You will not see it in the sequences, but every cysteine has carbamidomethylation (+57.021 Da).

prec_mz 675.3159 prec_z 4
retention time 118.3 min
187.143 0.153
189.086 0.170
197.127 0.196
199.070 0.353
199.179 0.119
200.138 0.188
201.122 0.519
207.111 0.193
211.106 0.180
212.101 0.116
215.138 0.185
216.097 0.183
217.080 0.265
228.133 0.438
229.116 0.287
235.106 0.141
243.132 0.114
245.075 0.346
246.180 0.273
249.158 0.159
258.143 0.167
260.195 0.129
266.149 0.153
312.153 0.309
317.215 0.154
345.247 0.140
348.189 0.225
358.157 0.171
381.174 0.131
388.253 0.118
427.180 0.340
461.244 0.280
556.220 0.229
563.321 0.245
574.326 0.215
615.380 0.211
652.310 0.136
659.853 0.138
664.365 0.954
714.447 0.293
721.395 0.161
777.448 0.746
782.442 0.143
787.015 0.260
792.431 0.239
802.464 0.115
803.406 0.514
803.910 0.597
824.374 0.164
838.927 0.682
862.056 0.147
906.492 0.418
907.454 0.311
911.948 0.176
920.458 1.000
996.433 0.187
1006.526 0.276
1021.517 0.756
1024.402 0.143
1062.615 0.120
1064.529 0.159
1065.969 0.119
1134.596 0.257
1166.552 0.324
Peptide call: VQISAAHTDEDIDHCVDAFIQTGR
How sure: fairly high, 90%
Modifications: only the fixed ones
Calculated monoisotopic mass: 2697.2453 Da
Residues whose order the peaks leave open: V1-Q2, I3-H7, T8-D13, Q21-R24
Fragment annotation: 461.244: y(4); 574.326: y(5); 721.395: y(6); 792.431: y(7); 907.454: y(8); 1006.526: y(9); 1166.552: y(10); 652.310: y(11) 2+; 996.433: y(17) 2+; 824.374: y(22) 3+; 228.133: b(2); 211.106: b(2)-NH3; 200.138: a(2)

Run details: Material from Sparus aurata was analysed. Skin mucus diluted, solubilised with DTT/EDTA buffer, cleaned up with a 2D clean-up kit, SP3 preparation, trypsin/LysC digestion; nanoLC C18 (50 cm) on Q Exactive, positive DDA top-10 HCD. Experimental condition: material: skin mucus; treatment: hypoxia. The protease used was trypsin. Instrument used: Q Exactive.